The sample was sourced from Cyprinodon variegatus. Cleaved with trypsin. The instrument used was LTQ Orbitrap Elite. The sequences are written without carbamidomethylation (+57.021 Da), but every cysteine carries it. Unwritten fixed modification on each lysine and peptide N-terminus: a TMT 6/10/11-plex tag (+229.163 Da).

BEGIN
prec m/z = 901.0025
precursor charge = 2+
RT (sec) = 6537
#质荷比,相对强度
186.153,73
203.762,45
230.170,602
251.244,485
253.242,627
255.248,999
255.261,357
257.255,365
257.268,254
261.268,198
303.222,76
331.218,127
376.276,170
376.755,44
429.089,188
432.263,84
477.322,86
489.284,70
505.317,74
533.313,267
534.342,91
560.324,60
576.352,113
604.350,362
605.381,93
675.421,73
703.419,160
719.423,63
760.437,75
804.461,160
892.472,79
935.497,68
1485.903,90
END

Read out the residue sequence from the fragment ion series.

For precursor m/z 901.0025 and charge 2+: neutral mass 1799.990 Da.

The y series goes from the C-terminus, and its starting value is water plus a proton (19.018):
y1 376.276: +357.258 = K(+229.16)
y2 477.322: +101.046 = T
y3 534.342: +57.020 = G
y4 605.381: +71.039 = A
y5 719.423: +114.042 = N
Interval from the last y ion to the full peptide (MH+): 1081.57 = a gap of unknown composition

Here is the b series, read from the N-terminus and starting from a proton (1.007):
b1 331.218: +330.211 = T with the terminal +229.16
b2 432.263: +101.045 = T
b3 533.313: +101.050 = T
b4 604.350: +71.037 = A
b5 703.419: +99.069 = V
b6 804.461: +101.042 = T
b7 935.497: +131.036 = M

From b 935.497, y 719.423 and the neutral mass: 147.09 = F

Peptide matched to the spectrum: TTTAVTMFNAGTK, computed mass 1799.986 Da.

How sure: firm
Interpreted peaks: y1 (376.276); y2 (477.322); y3 (534.342); y4 (605.381); y5 (719.423); b1 (331.218); b2 (432.263); b3 (533.313); b4 (604.350); b5 (703.419); b6 (804.461); b7 (935.497); a1 (303.222); a3 (505.317); a4 (576.352); a5 (675.421); parent-NH3++ (892.472); tag ion (230.170)